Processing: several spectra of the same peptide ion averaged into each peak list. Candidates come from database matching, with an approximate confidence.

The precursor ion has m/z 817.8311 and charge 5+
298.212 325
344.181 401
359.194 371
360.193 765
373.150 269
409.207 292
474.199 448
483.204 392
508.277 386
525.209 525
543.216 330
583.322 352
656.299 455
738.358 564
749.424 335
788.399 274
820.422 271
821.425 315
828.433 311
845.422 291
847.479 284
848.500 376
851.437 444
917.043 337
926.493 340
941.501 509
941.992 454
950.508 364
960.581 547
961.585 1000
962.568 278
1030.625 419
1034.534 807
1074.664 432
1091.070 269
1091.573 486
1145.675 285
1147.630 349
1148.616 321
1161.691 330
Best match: VVTLANTEISLSTADFELLWELATHAGQIMDRDALLK (60%)
Annotated peaks:
m/z 820.42: y15²⁺
m/z 828.43: b8
m/z 941.50: b9
m/z 1034.53: y18²⁺
m/z 1091.07: y19²⁺
m/z 1091.57: y19²⁺ isotope
m/z 1147.63: y20²⁺

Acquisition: Biological source: Escherichia coli. Note that fragmentation was by HCD.